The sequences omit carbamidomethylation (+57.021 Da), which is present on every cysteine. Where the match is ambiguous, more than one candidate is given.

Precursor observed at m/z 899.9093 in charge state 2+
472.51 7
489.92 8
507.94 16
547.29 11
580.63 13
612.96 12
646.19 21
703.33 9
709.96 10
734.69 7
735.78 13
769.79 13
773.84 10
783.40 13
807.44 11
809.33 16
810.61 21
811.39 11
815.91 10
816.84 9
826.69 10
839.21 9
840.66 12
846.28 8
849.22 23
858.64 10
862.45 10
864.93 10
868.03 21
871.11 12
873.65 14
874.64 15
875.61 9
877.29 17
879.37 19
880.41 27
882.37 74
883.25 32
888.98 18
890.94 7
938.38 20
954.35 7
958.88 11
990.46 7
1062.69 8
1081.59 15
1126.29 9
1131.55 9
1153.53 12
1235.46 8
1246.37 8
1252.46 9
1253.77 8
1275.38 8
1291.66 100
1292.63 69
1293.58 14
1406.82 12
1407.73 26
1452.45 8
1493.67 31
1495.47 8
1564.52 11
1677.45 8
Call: M[Oxidation]SASDPNSAIYVTDSPK
Probability correct: 0.99
Formula: C75H119N19O30S
Cleavages seen: 6 of 16
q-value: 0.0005
Species: Ceratopteris richardii
Stretches of unproven order: M1-A3, S4-D5, P6-A9, T13-K17
Assigned peaks:
547.29	y5
646.19	y6 or y12++
809.33	y7
877.29	b9
890.94	precursor-H2O++
990.46	b10
1153.53	b11
1235.46	b12-NH3
1252.46	b12
1291.66	y12
1292.63	y12 13C
1493.67	y14

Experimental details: Material from Ceratopteris richardii was analysed. Digestion of the proteins employed trypsin. The mass spectrometer was Orbitrap Fusion. Fragments were measured at unit resolution, so match them within 0.5 m/z.